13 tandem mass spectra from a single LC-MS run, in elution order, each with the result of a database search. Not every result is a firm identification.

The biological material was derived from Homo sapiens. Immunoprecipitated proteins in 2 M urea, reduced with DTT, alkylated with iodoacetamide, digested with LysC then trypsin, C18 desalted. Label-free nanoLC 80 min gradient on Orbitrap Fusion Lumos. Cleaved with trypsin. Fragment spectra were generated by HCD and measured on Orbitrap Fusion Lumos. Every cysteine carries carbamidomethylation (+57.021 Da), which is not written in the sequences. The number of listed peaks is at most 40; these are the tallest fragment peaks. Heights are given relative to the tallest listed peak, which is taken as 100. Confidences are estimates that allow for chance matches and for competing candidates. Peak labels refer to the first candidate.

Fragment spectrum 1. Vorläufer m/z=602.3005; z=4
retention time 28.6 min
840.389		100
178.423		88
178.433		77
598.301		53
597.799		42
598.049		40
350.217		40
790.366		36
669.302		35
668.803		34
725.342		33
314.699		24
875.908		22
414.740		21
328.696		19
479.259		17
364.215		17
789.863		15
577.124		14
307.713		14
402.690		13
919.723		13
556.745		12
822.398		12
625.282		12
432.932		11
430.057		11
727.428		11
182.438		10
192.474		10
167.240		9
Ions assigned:
y10++: 625.282
y11++: 668.803
y12++: 725.342
y13++: 789.863
y14++: 840.389
y15++: 875.908
b6++: 328.696
b7: 727.428
b7++: 364.215
b8++: 414.740
b9++: 479.259
precursor-H2O++++: 597.799
precursor-NH3++++: 598.049
precursor-NH3++++ isotope: 598.301
y11++ isotope: 669.302
Rank 1: TRKGNVATEISTERDLGQCDR
Confidence: good
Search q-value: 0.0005
Protein's organism: Homo sapiens
Precursor neutral mass: 2405.173 Da
Order not shown by the fragments: T1-V6, T12-R21

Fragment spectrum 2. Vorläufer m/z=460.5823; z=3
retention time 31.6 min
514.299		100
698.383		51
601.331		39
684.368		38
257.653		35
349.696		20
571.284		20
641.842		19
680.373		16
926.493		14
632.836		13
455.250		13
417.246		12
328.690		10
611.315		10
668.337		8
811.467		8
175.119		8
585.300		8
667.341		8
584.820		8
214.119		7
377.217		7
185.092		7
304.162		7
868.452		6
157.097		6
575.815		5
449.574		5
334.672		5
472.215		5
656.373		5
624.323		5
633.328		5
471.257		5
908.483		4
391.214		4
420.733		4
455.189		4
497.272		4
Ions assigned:
y1: 175.119
y2: 304.162
y5: 601.331
y6: 698.383
y6++: 349.696
b5: 585.300
y6-H2O: 680.373
Rank 1: EVEARPPLSPER
Confidence: fair
Other contenders: EVEARPPSLPER - speculative
Precursor neutral mass: 1378.725 Da
Probably mixed in: VNNKDLPSPIER/3 at m/z 461.25, with b2 214.119, y3 417.246, y4 514.299, b5 571.284, b6 684.368, y7 811.467, b8 868.452, y8 926.493

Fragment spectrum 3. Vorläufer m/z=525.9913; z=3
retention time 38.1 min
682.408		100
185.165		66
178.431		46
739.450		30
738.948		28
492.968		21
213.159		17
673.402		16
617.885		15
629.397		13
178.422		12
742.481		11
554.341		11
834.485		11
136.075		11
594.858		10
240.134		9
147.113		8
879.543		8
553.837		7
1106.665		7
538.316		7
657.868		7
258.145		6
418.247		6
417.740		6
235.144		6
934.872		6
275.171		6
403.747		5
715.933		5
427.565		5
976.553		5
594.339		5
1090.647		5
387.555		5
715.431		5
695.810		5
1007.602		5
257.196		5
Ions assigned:
y1: 147.113
y2: 275.171
y5: 629.397
y6: 742.481
y7: 879.543
y8: 1007.602
y9: 1106.665
y9++: 553.837
y10++: 617.885
y11++: 682.408
y12++: 738.948
y12+++: 492.968
b2: 213.159
b7: 834.485
b9++: 538.316
b10++: 594.858
b12++: 715.431
y2-NH3: 258.145
y11-H2O++: 673.402
a2: 185.165
b12++ isotope: 715.933
y12++ isotope: 739.450
Rank 1: VIEKVQHIQLLQK
Confidence: firm
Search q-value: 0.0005
Protein's organism: Homo sapiens
Precursor neutral mass: 1574.952 Da
Order not shown by the fragments: none

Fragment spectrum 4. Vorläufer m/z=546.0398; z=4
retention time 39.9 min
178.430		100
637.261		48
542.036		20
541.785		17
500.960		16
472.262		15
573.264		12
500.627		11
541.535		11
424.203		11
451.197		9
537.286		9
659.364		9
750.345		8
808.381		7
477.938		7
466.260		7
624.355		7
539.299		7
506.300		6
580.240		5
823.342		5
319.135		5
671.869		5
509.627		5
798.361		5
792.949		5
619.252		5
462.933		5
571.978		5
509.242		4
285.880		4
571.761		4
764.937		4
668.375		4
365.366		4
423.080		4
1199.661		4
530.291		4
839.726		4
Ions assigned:
y3: 451.197
y4: 580.240
y5: 637.261
y5++: 319.135
y6: 750.345
y7++: 424.203
b10++: 624.355
b12+++: 477.938
y5-CH4SO: 573.264
y5-H2O: 619.252
b11-NH3++: 659.364
precursor-H2O++++: 541.535
precursor-NH3++++: 541.785
precursor-NH3++++ isotope: 542.036
Rank 1: QKLHELQEKLSPLGEEM[+15.9949]R
Confidence: good
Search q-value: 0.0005
Protein's organism: Homo sapiens
Precursor neutral mass: 2180.130 Da
Order not shown by the fragments: Q1-L10, E16-R18

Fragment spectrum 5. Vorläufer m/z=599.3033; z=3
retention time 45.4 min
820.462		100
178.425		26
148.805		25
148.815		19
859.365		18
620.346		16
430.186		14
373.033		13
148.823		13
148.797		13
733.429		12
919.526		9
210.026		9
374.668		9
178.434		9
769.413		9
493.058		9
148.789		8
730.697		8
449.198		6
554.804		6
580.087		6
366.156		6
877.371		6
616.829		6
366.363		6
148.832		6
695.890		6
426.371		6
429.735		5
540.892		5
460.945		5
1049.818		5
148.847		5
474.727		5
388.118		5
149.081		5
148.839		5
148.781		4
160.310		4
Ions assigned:
y5: 620.346
y6: 733.429
y7: 820.462
y8: 919.526
y12++: 695.890
y13++: 769.413
b7: 877.371
b3-H2O: 388.118
b6-H2O++: 366.156
b7-H2O: 859.365
b7-H2O++: 430.186
Rank 1: EEM[+15.9949]TKNQVSLTCLVK
Confidence: good
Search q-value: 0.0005
Precursor neutral mass: 1794.888 Da
Order not shown by the fragments: T4-Q7, T11-K15

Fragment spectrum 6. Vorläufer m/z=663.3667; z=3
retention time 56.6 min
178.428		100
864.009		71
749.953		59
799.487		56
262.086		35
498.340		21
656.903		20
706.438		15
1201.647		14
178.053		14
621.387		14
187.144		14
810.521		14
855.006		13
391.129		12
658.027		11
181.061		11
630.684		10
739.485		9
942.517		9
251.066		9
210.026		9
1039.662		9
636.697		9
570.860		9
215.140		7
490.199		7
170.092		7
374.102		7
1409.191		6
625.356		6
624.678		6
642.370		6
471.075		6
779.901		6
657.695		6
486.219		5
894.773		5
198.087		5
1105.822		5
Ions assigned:
y4: 498.340
y6: 739.485
y7: 810.521
y9: 1039.662
y10++: 570.860
y11++: 621.387
y12++: 656.903
y13++: 706.438
y14++: 749.953
y15++: 799.487
y16++: 864.009
y17+++: 625.356
b2: 262.086
b3: 391.129
b4: 490.199
y16-H2O++: 855.006
b2-CH4SO: 198.087
b3-NH3: 374.102
precursor-NH3+++: 657.695
precursor-NH3+++ isotope: 658.027
Rank 1: NM[+15.9949]EVSVATTTKAQIPILR
Confidence: firm
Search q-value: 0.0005
Protein's organism: Homo sapiens
Precursor neutral mass: 1987.078 Da
Order not shown by the fragments: T10-K11, Q13-I14, P15-R18

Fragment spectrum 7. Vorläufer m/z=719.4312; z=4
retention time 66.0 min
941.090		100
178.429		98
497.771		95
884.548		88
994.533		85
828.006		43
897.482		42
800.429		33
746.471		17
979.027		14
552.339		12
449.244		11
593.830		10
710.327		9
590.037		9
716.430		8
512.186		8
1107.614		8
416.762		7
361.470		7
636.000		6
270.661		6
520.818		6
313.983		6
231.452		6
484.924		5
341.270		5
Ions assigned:
y7: 800.429
y8: 897.482
y8++: 449.244
y9: 994.533
y9++: 497.771
y10: 1107.614
b14++: 746.471
b15++: 828.006
b15+++: 552.339
b16++: 884.548
b16+++: 590.037
b17++: 941.090
Rank 1: TISKIKGLVRAPQVYILPPPAEQLSR
Confidence: good
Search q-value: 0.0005
Precursor neutral mass: 2873.696 Da
Order not shown by the fragments: T1-V14, P20-R26

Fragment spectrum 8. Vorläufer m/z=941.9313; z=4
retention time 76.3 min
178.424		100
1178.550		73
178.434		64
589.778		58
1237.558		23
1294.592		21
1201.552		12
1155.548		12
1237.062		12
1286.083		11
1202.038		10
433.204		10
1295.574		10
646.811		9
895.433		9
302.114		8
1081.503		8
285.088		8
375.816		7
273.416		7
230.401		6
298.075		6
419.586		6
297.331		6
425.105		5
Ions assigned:
y4: 433.204
y7: 895.433
y9: 1081.503
y10: 1178.550
y10++: 589.778
y21++: 1201.552
y22++: 1237.062
b2: 302.114
b11++: 646.811
b22++: 1237.558
Rank 1: WDPYKQGFGNVATNTDGKNYCGLPGEYWLGNDK
Confidence: good
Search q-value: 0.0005
Protein's organism: Homo sapiens
Precursor neutral mass: 3763.696 Da
Order not shown by the fragments: W1-D2, P3-V11, T13-G22, G25-E26, Y27-L29, G30-K33

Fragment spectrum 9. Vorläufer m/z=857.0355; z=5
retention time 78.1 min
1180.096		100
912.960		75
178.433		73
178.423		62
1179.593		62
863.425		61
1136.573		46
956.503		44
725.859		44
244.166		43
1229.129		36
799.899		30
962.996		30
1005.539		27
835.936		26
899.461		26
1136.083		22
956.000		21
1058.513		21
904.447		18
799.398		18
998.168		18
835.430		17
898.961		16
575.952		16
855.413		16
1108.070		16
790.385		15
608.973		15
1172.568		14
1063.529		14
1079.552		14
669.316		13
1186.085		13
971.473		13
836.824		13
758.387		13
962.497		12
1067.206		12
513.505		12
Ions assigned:
y2: 244.166
y14++: 835.430
y15++: 899.461
y16++: 956.000
y17++: 1005.539
y20++: 1136.083
y21++: 1179.593
y22++: 1229.129
b12++: 669.316
b13++: 725.859
b14++: 799.398
b15++: 863.425
b15+++: 575.952
b16++: 912.960
b16+++: 608.973
b17++: 962.497
b22++: 1186.085
b14-H2O++: 790.385
b16-NH3++: 904.447
b14++ isotope: 799.899
y14++ isotope: 835.936
y16++ isotope: 956.503
y21++ isotope: 1180.096
Rank 1: RSLGFCDTTNKGLFQVVSGGM[+15.9949]VLQLQQGDQVWVEKDPK
Confidence: good
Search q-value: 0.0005
Protein's organism: Homo sapiens
Precursor neutral mass: 4280.141 Da
Order not shown by the fragments: R1-G12, G19-M21, L25-D36, P37-K38

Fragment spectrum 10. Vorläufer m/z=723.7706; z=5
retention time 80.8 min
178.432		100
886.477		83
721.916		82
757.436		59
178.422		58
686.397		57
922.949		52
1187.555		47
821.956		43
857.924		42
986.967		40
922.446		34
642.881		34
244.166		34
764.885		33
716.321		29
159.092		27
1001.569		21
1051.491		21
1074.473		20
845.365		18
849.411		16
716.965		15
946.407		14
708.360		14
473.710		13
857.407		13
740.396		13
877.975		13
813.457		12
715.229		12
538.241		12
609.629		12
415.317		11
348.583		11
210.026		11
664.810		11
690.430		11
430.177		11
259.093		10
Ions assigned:
y2: 244.166
y9: 1001.569
y12++: 642.881
y13++: 686.397
y14++: 721.916
y15++: 757.436
y16++: 821.956
y17++: 886.477
b6: 716.321
b7: 845.365
b8: 946.407
b8++: 473.710
b9: 1074.473
b10: 1187.555
b13++: 764.885
b14++: 857.924
b15++: 922.446
b16++: 986.967
b17++: 1051.491
b14-NH3++: 849.411
int(EE): 259.093
immonium W: 159.092
b15++ isotope: 922.949
Rank 1: VRESDEETQIKVNWEEEAASGLLTSLKDNVPK
Confidence: good
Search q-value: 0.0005
Protein's organism: Homo sapiens
Precursor neutral mass: 3613.817 Da
Order not shown by the fragments: V1-E6, K11-N13, G21-L23, T24-V30, P31-K32

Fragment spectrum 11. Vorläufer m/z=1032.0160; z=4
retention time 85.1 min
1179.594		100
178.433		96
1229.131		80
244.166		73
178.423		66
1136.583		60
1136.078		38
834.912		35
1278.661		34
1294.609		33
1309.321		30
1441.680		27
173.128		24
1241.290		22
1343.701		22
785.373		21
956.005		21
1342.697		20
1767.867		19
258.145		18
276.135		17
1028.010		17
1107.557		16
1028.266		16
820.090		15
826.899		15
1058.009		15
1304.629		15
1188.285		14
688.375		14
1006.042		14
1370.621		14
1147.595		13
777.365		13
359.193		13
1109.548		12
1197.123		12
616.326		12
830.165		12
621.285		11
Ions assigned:
y2: 244.166
y3: 359.193
y5: 616.326
y16++: 956.005
y19++: 1107.557
y20++: 1136.078
y21++: 1179.594
y22++: 1229.131
y23++: 1278.661
y24++: 1342.697
b3: 258.145
b12: 1294.609
b13: 1441.680
b14++: 785.373
b15++: 834.912
b16: 1767.867
y21-CH4SO++: 1147.595
y22-CH4SO++: 1197.123
a2: 173.128
int(FQ): 276.135
y20++ isotope: 1136.583
Rank 1: SLGFCDTTNKGLFQVVSGGM[+15.9949]VLQLQQGDQVWVEKDPK
Confidence: good
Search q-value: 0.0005
Protein's organism: Homo sapiens
Precursor neutral mass: 4124.035 Da
Order not shown by the fragments: S1-G3, F4-L12, G19-V21, L22-V32, E33-K34, P36-K37

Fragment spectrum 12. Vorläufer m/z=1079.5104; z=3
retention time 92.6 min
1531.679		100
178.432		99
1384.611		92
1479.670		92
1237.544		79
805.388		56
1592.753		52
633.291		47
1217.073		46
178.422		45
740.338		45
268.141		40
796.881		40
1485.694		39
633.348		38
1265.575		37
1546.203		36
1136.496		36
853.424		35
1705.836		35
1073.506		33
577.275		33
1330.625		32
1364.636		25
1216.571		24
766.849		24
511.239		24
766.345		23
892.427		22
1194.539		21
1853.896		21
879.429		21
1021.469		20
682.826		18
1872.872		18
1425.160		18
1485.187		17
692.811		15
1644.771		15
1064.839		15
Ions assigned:
y5: 633.348
y8: 892.427
y9: 1021.469
y9++: 511.239
y10: 1136.496
y11: 1237.544
y12: 1384.611
y12++: 692.811
y13: 1531.679
y13++: 766.345
y14: 1644.771
y15++: 879.429
y16: 1872.872
y24++: 1330.625
y27++: 1485.187
b2: 268.141
b5: 577.275
b7: 805.388
b11: 1194.539
b12: 1265.575
b12++: 633.291
b13: 1364.636
b13++: 682.826
b14: 1479.670
b14++: 740.338
b15: 1592.753
b15++: 796.881
b16: 1705.836
b16++: 853.424
b22++: 1216.571
precursor-H2O+++: 1073.506
y13++ isotope: 766.849
b22++ isotope: 1217.073
y27++ isotope: 1485.694
Rank 1: [-17.0265]-QRPPDLDTSSNAVDLLFFTDESGDSRGWK
Confidence: firm
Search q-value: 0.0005
Protein's organism: Homo sapiens
Precursor neutral mass: 3235.509 Da
Order not shown by the fragments: Q1-R2, P3-D5, L6-D7, T8-N11, G23-D24, S25-K29

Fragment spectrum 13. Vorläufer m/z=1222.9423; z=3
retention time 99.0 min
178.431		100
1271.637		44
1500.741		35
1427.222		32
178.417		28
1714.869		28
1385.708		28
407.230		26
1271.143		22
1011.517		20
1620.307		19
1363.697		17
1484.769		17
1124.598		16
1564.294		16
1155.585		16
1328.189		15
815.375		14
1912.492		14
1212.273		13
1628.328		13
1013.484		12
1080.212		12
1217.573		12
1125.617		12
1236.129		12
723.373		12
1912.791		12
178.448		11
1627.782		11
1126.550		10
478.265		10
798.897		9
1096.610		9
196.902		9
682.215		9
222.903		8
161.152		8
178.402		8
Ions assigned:
y3: 407.230
y4: 478.265
y9: 1011.517
y10: 1124.598
y13: 1385.708
y14: 1500.741
y16: 1714.869
y24++: 1271.143
y27++: 1427.222
y32+++: 1155.585
b9: 1013.484
b10: 1126.550
b14++: 798.897
y24++ isotope: 1271.637
Rank 1: DSPIQCIQAIAENRADAVTLDGGFIYEAGLAPYK
Confidence: good
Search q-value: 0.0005
Protein's organism: Homo sapiens
Precursor neutral mass: 3665.805 Da
Order not shown by the fragments: D1-S2, P3-I7, Q8-A9, A11-R14, A15-V18, T19-L20, G22-F24, Y26-L30, P32-K34